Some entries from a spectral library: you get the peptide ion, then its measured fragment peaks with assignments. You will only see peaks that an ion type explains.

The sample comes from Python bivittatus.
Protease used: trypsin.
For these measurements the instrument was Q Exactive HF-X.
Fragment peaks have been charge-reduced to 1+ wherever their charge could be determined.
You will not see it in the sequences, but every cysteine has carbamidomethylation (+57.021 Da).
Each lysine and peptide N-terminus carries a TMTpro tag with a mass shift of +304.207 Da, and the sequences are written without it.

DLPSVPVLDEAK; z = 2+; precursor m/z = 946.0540
<peaks>
peak 197.129 45 [internal VP]
peak 305.214 203 [intact tag]
peak 420.241 1000 [b1]
peak 451.320 458 [y1]
peak 505.331 121 [a2]
peak 522.358 271 [y2]
peak 533.326 575 [b2]
peak 630.379 55 [b3]
peak 633.391 49 [y3-H2O]
peak 651.400 270 [y3]
peak 689.416 47 [a4]
peak 699.399 60 [b4-H2O]
peak 717.411 300 [b4]
peak 766.428 157 [y4]
peak 788.485 203 [a5]
peak 798.468 82 [b5-H2O]
peak 816.481 461 [b5]
peak 879.511 154 [y5]
peak 1012.602 78 [b7]
peak 1075.632 791 [y7]
peak 1174.700 65 [y8]
</peaks>
Probability: 99%